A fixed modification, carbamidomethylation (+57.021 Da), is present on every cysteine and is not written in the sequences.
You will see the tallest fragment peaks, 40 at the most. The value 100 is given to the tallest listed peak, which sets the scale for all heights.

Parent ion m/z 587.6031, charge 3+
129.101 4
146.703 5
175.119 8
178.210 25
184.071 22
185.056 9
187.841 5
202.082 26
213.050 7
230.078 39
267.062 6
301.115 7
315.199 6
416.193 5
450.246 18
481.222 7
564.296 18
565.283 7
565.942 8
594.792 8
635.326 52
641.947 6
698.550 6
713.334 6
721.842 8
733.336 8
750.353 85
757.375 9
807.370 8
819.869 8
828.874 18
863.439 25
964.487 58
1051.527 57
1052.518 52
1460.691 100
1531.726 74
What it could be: {"NDAGNTHSTIDANQFR": "high"}
Modified residues: none; Formula: C71H109N25O28; Calculated mass: 1759.7874 Da; Explained intensity: 72%; Protein's organism: Trichoplusia ni; Precursor neutral mass: 1759.787 Da
Assigned peaks: y1 175.119, a2 202.082, b2-NH3 213.050, b2 230.078, b3 301.115, y3 450.246, y4 564.296, y10^2 594.792, y5 635.326, y13-H2O^2 721.842, y6 750.353, y7 863.439, y8 964.487, y9 1051.527, y13 1460.691, y14 1531.726

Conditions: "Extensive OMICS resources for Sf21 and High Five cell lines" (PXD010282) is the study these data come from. Species listed for the study: Spodoptera frugiperda and Trichoplusia ni. Proteolysis: trypsin. Fragments with a clear isotope pattern were recalculated as singly charged ions.